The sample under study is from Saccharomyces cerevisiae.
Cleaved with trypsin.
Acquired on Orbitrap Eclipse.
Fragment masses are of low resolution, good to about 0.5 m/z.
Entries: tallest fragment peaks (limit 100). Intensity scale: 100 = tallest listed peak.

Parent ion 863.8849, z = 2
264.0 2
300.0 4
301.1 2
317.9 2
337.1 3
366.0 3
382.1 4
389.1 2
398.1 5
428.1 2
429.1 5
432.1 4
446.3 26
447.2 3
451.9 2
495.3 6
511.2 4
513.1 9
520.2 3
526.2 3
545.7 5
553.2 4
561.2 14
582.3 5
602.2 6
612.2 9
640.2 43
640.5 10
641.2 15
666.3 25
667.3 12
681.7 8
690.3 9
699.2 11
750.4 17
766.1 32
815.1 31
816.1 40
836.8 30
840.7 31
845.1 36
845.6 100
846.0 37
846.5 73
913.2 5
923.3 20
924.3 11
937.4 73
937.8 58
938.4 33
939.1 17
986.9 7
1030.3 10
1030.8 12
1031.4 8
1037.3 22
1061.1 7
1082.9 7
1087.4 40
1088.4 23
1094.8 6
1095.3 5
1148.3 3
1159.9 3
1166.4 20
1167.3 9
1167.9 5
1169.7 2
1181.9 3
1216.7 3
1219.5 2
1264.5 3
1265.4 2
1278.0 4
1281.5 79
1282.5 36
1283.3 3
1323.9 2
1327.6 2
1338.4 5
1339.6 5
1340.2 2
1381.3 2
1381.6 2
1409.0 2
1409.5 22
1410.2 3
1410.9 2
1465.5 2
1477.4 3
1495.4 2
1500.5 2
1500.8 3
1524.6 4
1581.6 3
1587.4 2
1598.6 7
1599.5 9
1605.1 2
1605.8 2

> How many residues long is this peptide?
The peptide is 16 residues long.

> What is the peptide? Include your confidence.
[-17.0265]-QNREEPSVNEDGANGK - very high, 99%

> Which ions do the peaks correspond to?
300.0 y3-18
382.1 b3
389.1 y4
428.1 y5-18
429.1 y5-17
446.3 y5
447.2 y5 isotope
511.2 b4
561.2 y6
612.2 a5
640.2 b5
690.3 y7
923.3 b8
924.3 b8 isotope
1037.3 b9
1087.4 y11
1088.4 y11 isotope
1148.3 b10-18
1166.4 b10
1167.3 b10 isotope
1264.5 b11-17
1265.4 b11-17 isotope
1281.5 b11
1282.5 b11 isotope
1327.6 y13-18
1338.4 b12
1409.5 b13
1598.6 y15-17

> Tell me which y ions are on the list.
y4, y5, y6, y7 and y11.

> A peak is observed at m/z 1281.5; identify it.
The ion observed at m/z 1281.5 is b11. It represents the first 11 residues (QNREEPSVNED), charge 1+.

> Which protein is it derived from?
General transcription and DNA repair factor IIH subunit TFB2 (TFB2, Q02939), residues 298 to 313.

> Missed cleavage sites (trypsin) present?
Yes; the enzyme missed 1, after R3.